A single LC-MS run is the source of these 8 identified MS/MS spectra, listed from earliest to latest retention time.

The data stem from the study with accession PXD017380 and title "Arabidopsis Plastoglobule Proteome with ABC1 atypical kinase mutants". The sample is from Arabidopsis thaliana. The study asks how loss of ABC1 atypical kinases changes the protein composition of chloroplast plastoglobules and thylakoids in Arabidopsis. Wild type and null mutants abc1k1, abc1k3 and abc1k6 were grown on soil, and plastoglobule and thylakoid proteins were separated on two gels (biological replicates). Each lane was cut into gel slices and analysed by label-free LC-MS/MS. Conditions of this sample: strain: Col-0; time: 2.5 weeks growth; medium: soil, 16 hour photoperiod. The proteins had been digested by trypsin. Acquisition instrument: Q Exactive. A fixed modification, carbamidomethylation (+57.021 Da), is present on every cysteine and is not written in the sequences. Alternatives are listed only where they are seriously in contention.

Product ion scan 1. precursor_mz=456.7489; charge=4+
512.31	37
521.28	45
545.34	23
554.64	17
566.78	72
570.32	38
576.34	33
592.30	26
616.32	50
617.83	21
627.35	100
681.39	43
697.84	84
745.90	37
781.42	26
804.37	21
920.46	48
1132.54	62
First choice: YVAEKYRSQGPDLLGK
Assignment confidence: 0.90
Monoisotopic mass: 1822.9577 Da | Precursor error: +4.8 ppm | Bond coverage: 5 of 15 | Taxon: Arabidopsis thaliana | Measured neutral mass: 1822.966 Da
Interpreted peaks: y5 at 545.34, y12++ at 681.39, y13++ at 745.90, y14++ at 781.42, y14+++ at 521.28, b12++ at 697.84

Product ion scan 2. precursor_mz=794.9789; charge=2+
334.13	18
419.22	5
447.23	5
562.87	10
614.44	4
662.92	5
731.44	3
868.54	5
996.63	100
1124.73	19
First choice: YTSIKPLGDRVLVK
Assignment confidence: 0.90
Monoisotopic mass: 1587.9348 Da | Precursor error: +5.3 ppm | Bond coverage: 4 of 13 | Taxon: Arabidopsis thaliana | Measured neutral mass: 1587.943 Da
Interpreted peaks: y5 at 614.44, y9 at 996.63, y10 at 1124.73, y12++ at 662.92, b3-H2O at 334.13, b4-H2O at 447.23

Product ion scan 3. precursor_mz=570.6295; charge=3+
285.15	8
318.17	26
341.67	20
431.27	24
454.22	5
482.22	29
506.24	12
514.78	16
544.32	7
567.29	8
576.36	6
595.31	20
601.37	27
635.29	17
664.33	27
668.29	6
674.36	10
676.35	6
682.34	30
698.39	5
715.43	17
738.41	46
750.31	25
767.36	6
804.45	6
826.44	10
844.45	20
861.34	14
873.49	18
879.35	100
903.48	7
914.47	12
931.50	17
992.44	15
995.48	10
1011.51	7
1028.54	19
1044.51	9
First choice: LHACISPSENGLINGK
Assignment confidence: 0.99
Monoisotopic mass: 1708.8567 Da | Precursor error: +5.9 ppm | Bond coverage: 9 of 15 | Measured neutral mass: 1708.867 Da
Interpreted peaks: y3 at 318.17, y4 at 431.27, y6 at 601.37, y7 at 715.43, y8 at 844.45, y9 at 931.50, y10 at 1028.54, y10++ at 514.78, b4 at 482.22, b5 at 595.31, b6 at 682.34, b6++ at 341.67, b9 at 995.48, y7-NH3 at 698.39, y8-H2O at 826.44, y9-NH3 at 914.47, y10-NH3 at 1011.51, b6-H2O at 664.33

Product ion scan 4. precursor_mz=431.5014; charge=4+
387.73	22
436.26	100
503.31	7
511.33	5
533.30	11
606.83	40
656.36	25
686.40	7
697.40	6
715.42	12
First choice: [Acetyl]-AGIKVFGHPASIATRR
Assignment confidence: 0.90
Monoisotopic mass: 1721.9689 Da | Precursor error: +4.4 ppm | Bond coverage: 7 of 15 | Measured neutral mass: 1721.976 Da
Interpreted peaks: y4 at 503.31, y7++ at 387.73, y8++ at 436.26, y10++ at 533.30, y11++ at 606.83, y12++ at 656.36, b5 at 511.33, b7 at 715.42, y6-NH3 at 686.40, b7-H2O at 697.40

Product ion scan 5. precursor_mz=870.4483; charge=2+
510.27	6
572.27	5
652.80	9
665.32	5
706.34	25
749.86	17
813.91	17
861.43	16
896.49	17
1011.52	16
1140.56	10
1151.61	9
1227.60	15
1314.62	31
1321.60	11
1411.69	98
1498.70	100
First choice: IKSPSSEDTTALSTFR
Assignment confidence: 0.99
Monoisotopic mass: 1738.8737 Da | Precursor error: +4.8 ppm | Bond coverage: 9 of 15 | Measured neutral mass: 1738.882 Da
Interpreted peaks: y4 at 510.27, y8 at 896.49, y9 at 1011.52, y10 at 1140.56, y11 at 1227.60, y12 at 1314.62, y13 at 1411.69, y13++ at 706.34, y14 at 1498.70, y14++ at 749.86, y15++ at 813.91

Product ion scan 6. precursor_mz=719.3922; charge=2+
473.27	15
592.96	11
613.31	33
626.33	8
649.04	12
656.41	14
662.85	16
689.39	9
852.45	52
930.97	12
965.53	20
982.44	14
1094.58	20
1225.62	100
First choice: IVMELYTDKTPK
Assignment confidence: 0.99
Monoisotopic mass: 1436.7585 Da | Precursor error: +7.9 ppm | Bond coverage: 6 of 11 | Measured neutral mass: 1436.770 Da
Interpreted peaks: y6 at 689.39, y7 at 852.45, y8 at 965.53, y9 at 1094.58, y10 at 1225.62, y10++ at 613.31, y11++ at 662.85

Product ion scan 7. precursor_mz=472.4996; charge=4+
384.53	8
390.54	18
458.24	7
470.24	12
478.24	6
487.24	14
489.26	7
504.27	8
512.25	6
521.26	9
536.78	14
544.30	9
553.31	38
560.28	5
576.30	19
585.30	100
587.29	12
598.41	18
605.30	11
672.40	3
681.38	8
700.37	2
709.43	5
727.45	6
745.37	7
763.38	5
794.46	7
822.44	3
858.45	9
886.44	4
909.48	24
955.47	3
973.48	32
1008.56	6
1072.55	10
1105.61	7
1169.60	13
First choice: GVAFETIPVDLM[Oxidation]KGEHK
Assignment confidence: 0.90
Monoisotopic mass: 1885.9608 Da | Precursor error: +4.5 ppm | Bond coverage: 7 of 16 | Taxon: Arabidopsis thaliana | Measured neutral mass: 1885.969 Da
Interpreted peaks: y4 at 470.24, y6 at 745.37, y7 at 858.45, y8 at 973.48, y8++ at 487.24, y9 at 1072.55, y9++ at 536.78, y10 at 1169.60, y10++ at 585.30, y10+++ at 390.54, b6 at 605.30, y6-CH4SO at 681.38, y7-CH4SO at 794.46, y8-CH4SO at 909.48, y8-H2O at 955.47, y8-H2O++ at 478.24, y9-CH4SO at 1008.56, y10-CH4SO at 1105.61, y10-CH4SO++ at 553.31, y10-H2O++ at 576.30, b6-H2O at 587.29, b7-H2O at 700.37

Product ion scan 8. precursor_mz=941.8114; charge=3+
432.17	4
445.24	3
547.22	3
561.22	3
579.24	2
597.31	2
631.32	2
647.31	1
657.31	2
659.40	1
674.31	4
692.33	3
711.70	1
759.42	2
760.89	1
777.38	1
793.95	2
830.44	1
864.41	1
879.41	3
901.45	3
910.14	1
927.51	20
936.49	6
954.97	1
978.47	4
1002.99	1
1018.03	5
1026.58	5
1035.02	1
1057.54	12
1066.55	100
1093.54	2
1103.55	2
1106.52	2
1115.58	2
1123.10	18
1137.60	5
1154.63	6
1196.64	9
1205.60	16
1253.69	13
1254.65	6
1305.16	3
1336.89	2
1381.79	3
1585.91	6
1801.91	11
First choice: TNTDFLPYNGDGFKVQVPAKWNPSK
Assignment confidence: 0.99
Monoisotopic mass: 2822.4028 Da | Precursor error: +3.4 ppm | Bond coverage: 15 of 24 | Taxon: Arabidopsis thaliana | Measured neutral mass: 2822.412 Da
Interpreted peaks: y4 at 445.24, y5 at 631.32, y6 at 759.42, y7 at 830.44, y8 at 927.51, y9 at 1026.58, y10 at 1154.63, y11 at 1253.69, y12 at 1381.79, y14 at 1585.91, y17++ at 936.49, y18++ at 1018.03, y19++ at 1066.55, y20++ at 1123.10, y21++ at 1196.64, b4 at 432.17, b5 at 579.24, b6 at 692.33, y10-NH3 at 1137.60, y19-H2O++ at 1057.54, b5-H2O at 561.22, b6-H2O at 674.31, internal PYNGD at 547.22, internal PAKWN at 597.31